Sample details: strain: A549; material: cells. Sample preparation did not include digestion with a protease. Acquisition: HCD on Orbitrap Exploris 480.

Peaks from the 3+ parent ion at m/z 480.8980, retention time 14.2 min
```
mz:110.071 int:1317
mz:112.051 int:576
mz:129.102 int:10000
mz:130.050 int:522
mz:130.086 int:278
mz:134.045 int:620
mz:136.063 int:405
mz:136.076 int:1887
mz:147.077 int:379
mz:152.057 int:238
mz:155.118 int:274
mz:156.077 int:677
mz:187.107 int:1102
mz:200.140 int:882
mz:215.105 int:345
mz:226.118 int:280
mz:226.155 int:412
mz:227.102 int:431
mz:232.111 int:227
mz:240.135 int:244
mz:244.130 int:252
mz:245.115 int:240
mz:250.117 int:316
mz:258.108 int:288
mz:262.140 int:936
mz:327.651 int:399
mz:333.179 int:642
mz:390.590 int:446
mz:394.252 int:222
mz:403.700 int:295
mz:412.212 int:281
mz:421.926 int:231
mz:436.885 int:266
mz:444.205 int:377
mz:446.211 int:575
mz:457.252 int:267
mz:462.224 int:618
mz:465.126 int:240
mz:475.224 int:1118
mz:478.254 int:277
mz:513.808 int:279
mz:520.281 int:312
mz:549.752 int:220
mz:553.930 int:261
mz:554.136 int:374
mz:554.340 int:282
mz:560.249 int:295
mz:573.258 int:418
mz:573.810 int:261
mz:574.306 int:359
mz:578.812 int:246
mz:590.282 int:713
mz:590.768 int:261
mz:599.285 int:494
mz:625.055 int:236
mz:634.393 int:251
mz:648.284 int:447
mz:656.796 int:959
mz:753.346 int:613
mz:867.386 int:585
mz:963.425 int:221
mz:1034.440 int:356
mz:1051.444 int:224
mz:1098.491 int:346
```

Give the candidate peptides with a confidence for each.
KDVCKNYQEAKD, confident

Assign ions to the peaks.
* 134.045 = y_1
* 136.076 = immonium Y
* 226.118 = b_2-H2O
* 227.102 = b_2-NH3
* 244.130 = b_2
* 245.115 = y_2-NH3
* 262.140 = y_2
* 333.179 = y_3
* 444.205 = y_4-H2O
* 446.211 = b_4
* 462.224 = y_4
* 475.224 = precursor-NH3+++
* 549.752 = y_9++
* 573.258 = y_5-NH3
* 574.306 = b_5
* 590.282 = y_5
* 590.768 = y_10-NH3++
* 599.285 = y_10++
* 648.284 = y_11-NH3++
* 656.796 = y_11++
* 753.346 = y_6
* 867.386 = y_7
* 1098.491 = y_9

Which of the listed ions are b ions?
b2, b4 and b5.

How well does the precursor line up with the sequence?
That is an error of +0.5 ppm, since the calculated m/z is 480.8978.